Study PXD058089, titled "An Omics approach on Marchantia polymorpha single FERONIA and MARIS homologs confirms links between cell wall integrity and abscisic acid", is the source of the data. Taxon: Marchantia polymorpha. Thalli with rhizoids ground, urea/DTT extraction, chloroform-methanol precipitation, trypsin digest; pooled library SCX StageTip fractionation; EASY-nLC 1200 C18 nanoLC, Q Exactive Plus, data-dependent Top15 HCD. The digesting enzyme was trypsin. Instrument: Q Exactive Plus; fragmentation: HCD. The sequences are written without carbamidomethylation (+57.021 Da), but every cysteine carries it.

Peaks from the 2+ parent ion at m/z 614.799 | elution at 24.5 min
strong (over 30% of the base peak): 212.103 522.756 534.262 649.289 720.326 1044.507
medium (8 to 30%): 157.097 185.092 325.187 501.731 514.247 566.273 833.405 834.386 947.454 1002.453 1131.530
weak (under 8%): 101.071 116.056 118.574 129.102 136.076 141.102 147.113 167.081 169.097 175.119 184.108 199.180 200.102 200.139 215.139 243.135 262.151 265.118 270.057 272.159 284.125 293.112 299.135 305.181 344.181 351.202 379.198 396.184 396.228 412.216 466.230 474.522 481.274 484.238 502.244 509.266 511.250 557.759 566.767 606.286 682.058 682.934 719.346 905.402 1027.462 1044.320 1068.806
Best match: PSPNLADGSQSR [confident]
Modified residues: none
Matched intensity: 73%
Bonds covered: 9 of 11
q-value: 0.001
From protein: Rhodanese domain-containing protein (AXG93_2817s1230, A0A176W2N4)
Protein positions: 198-209
Protein's organism: Marchantia polymorpha
Observed mass: 1227.583 Da
Fragment assignments: 522.756 y10 2+; 720.326 y7; 212.103 internal PN; 649.289 y6; 1044.507 y10; 534.262 y5; 833.405 y8; 157.097 a2; 185.092 b2; 947.454 y9; 325.187 internal PNL; 566.273 y11 2+; 1131.530 y11; 514.247 y10-NH3 2+; 175.119 y1; 511.250 internal PNLAD; 167.081 b2-H2O; 184.108 internal PN-CO; 557.759 y11-NH3 2+; 101.071 immonium Q; 396.184 b4; 299.135 internal SPN; 481.274 a5; 262.151 y2; 509.266 b5; 412.216 internal SPNL; 606.286 precursor-NH3 2+